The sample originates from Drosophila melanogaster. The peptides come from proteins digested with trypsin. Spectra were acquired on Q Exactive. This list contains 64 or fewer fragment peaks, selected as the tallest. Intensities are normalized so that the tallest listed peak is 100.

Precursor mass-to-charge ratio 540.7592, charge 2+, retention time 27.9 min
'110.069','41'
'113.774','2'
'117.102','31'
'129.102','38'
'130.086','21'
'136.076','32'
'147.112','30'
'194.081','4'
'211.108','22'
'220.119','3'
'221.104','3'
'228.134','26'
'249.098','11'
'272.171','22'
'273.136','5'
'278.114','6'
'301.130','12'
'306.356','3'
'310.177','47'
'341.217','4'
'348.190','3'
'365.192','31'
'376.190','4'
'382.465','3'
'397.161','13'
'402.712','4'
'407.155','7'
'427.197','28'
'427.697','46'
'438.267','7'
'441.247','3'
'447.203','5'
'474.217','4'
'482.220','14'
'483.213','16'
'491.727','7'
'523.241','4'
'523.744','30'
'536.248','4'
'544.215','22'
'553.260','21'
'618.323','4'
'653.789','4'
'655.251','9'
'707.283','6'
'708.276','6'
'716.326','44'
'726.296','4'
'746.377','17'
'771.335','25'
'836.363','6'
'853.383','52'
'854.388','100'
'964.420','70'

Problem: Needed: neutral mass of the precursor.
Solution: M = (m/z − 1.00728) × 2 = 1079.504 Da.

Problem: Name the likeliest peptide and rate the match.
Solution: VQHYNEYK [99%]

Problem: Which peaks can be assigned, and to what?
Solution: 964.420 is y7-17; 853.383 is y6; 310.177 is y2; 716.326 is y5; 110.069 is immonium H; 129.102 is y1-18; 136.076 is immonium Y; 365.192 is b3; 147.112 is y1; 427.197 is y6(2+); 228.134 is b2; 771.335 is b6; 211.108 is b2-17; 544.215 is int(HYNE); 553.260 is y4; 130.086 is y1-17; 482.220 is y7-18(2+); 301.130 is int(HY); 407.155 is int(YNE); 836.363 is y6-17; 278.114 is int(YN); 273.136 is int(HY-28)

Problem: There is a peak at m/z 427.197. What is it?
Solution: The ion at m/z 427.197 is y6(2+), corresponding to the last 6 residues (HYNEYK), charge 2+.

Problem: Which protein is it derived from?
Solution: 2-oxoglutarate dehydrogenase, mitochondrial (Ogdh2, Q95T35), residues 1042 to 1049; it is shared, with other genes numbering 1.